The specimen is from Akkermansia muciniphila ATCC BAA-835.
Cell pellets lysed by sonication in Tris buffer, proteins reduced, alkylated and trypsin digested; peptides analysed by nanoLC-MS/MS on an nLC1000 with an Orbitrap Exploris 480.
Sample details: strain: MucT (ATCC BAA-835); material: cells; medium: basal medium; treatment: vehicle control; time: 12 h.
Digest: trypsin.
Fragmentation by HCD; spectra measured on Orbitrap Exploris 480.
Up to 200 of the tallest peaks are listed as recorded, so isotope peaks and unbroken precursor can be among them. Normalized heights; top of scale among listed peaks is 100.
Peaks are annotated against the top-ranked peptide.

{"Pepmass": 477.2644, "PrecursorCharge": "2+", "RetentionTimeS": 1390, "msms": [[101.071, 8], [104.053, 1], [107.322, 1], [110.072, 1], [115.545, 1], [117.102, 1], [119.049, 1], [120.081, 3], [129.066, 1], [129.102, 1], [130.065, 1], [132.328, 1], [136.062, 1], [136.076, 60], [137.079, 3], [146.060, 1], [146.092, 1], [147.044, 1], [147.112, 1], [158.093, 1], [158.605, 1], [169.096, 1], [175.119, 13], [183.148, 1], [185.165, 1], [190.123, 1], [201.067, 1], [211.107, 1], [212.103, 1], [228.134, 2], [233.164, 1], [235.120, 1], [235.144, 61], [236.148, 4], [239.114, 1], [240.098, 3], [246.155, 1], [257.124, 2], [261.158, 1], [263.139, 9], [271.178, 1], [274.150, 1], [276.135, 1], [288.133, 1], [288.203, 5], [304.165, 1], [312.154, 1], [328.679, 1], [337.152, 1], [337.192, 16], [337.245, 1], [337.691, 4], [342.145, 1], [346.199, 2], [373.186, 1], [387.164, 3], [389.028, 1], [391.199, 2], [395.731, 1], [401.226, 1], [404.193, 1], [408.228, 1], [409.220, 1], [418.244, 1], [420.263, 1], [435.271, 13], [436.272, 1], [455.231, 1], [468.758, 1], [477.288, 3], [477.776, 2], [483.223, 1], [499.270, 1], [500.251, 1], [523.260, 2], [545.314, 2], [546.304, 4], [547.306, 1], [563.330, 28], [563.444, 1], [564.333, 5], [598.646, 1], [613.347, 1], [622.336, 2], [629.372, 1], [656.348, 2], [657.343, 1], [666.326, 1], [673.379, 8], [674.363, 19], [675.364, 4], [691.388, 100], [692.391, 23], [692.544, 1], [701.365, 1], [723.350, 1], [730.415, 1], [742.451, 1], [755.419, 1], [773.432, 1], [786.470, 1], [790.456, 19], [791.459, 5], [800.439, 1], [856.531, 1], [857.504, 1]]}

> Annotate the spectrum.
175.12: y1 | 288.20: y2 | 435.27: y3 | 563.33: y4 | 691.39: y5 | 346.20: y5^2+ | 790.46: y6 | 395.73: y6^2+ | 263.14: b2 | 391.20: b3 | 666.33: b5 | 158.09: y1-17 | 271.18: y2-17 | 418.24: y3-17 | 546.30: y4-17 | 674.36: y5-17 | 773.43: y6-17 | 373.19: b3-18 | 235.14: a2 | 228.13: int. VQ | 233.16: int. FL-28 | 257.12: int. QQ | 261.16: int. FL | 276.14: int. QF | 404.19: int. QQF | 101.07: Q immonium | 120.08: F immonium | 136.08: Y immonium | 137.08: Y immonium iso1 | 236.15: a2 iso1 | 436.27: y3 iso1 | 547.31: y4-17 iso1 | 564.33: y4 iso1 | 675.36: y5-17 iso1 | 692.39: y5 iso1 | 791.46: y6 iso1

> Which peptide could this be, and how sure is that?
YVQQFLR
Posterior probability: 0.99
Alternatives: none

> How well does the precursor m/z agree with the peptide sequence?
Referenced to the computed m/z of 477.2638, the error is +1.3 ppm.

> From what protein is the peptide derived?
Iron-sulfur cluster carrier protein (Amuc_2037, B2UP76), residues 204 to 210.

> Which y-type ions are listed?
y1, y2, y3, y4, y5 and y6.

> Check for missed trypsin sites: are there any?
No missed sites.